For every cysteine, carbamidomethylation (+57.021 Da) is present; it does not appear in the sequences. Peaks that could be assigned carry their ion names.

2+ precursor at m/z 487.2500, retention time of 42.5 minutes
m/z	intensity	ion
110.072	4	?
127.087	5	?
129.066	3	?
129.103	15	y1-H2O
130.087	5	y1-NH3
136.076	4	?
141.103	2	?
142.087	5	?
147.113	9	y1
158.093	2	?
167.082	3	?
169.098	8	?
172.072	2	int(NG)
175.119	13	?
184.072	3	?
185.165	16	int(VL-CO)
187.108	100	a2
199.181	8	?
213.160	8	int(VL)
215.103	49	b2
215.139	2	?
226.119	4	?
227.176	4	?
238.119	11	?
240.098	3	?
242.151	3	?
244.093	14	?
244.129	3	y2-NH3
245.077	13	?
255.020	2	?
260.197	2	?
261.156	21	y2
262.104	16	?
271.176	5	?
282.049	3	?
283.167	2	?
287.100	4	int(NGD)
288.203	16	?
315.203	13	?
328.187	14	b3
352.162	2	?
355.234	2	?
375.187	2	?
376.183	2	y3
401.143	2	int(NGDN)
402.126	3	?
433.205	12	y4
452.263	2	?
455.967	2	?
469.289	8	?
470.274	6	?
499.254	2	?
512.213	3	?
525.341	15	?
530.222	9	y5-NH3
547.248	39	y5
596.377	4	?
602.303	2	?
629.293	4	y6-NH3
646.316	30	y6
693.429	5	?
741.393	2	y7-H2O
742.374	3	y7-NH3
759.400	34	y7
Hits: {"DVLVNGDNK": 0.99}
Modifications: none | Calculated mass: 972.4876 Da | Cleavages seen: 7 of 8 | From protein: Serine/threonine-protein kinase MRCK alpha (CDC42BPA, Q5VT25) | Taxon: Homo sapiens | Measured neutral mass: 972.485 Da | Order taken from the database: D1-V2

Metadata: Material from Homo sapiens was analysed. Experimental condition: strain: HEK293T; material: cells; method: Q Exactive, data-dependent MS/MS. The protease here was trypsin. Fragmented using HCD.